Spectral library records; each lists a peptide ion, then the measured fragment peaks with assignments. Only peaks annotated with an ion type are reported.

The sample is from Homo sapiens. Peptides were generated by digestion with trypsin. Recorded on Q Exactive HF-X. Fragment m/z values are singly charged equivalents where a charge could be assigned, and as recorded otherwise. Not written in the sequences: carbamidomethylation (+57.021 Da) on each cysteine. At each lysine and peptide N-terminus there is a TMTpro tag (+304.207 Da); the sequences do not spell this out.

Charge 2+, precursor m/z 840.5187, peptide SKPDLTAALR
(112.087;2) "immonium R-NH3"
(158.093;2) "y1-NH3"
(175.119;23) "y1"
(271.176;2) "y2-NH3"
(288.203;2) "y2"
(305.214;11) "whole tag"
(359.241;2) "y3"
(392.246;4) "b1"
(430.278;3) "y4"
(531.327;2) "y5"
(625.883;2) "b6++"
(626.399;2) "y6-H2O"
(644.409;57) "y6"
(652.401;2) "b7-H2O++"
(742.412;2) "y7-NH3"
(753.464;2) "b9++"
(796.555;3) "a2"
(824.550;4) "b2"
(831.516;2) "precursor-H2O++"
(856.489;13) "y8"
(1036.630;10) "b4"
(1321.803;7) "b7"
(1392.837;9) "b8"
(1680.032;100) "precursor"
Confidence: 99%

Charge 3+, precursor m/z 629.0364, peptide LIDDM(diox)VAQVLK
(143.118;1) "int(VA-CO)"
(171.113;2) "int(VA)"
(200.103;11) "int(AQ)"
(200.140;4) "int(QV-CO)"
(228.134;2) "int(QV)"
(231.061;2) "int(DD)"
(279.065;3) "int(DM(diox))"
(282.705;2) "y2++"
(299.172;3) "int(VAQ)"
(305.214;5) "whole tag"
(390.304;3) "a1"
(394.091;5) "int(DDM(diox))"
(418.299;14) "b1"
(451.321;40) "y1"
(531.383;12) "b2"
(564.405;52) "y2"
(646.411;9) "b3"
(663.474;15) "y3"
(761.438;55) "b4"
(774.505;5) "y4-NH3"
(791.532;4) "y4"
(862.570;2) "y5"
(896.473;3) "a5"
(906.459;1) "b5-H2O"
(924.468;100) "b5"
(995.542;6) "a6"
(1023.537;19) "b6"
(1094.574;14) "b7"
(1222.634;4) "b8"
Confidence: 90%

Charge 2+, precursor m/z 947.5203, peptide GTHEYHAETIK
(110.072;13) "immonium H"
(305.215;26) "whole tag"
(362.239;9) "b1"
(435.288;8) "a2"
(451.320;95) "y1"
(463.284;33) "b2"
(564.406;39) "y2"
(572.351;15) "a3"
(600.342;48) "b3"
(665.451;47) "y3"
(701.391;25) "a4"
(729.387;88) "b4"
(776.486;7) "y4-H2O"
(794.497;30) "y4"
(864.455;39) "a5"
(865.532;63) "y5"
(892.449;33) "b5"
(939.015;16) "precursor-NH3++"
(1001.513;55) "a6"
(1002.592;74) "y6"
(1029.510;100) "b6"
(1100.542;47) "b7"
(1165.654;44) "y7"
(1229.589;62) "b8"
(1312.620;41) "b9-H2O"
(1330.633;18) "b9"
(1425.715;21) "b10-H2O"
Confidence: 99%

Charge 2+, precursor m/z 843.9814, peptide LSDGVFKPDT
(120.081;14) "immonium F"
(305.214;100) "whole tag"
(332.146;7) "y3"
(390.304;38) "a1"
(418.299;78) "b1"
(505.331;20) "b2"
(620.358;74) "b3"
(645.391;7) "int(KPD)"
(677.379;36) "b4"
(736.468;22) "int(GVFK)"
(748.454;34) "a5"
(764.448;29) "y4"
(776.449;73) "b5"
(792.456;10) "int(FKPD)"
(895.524;12) "a6"
(911.516;20) "y5"
(923.516;60) "b6"
(1067.604;22) "y7"
(1269.668;7) "y9"
(1355.820;64) "b7"
(1567.900;27) "b9"
Confidence: 99%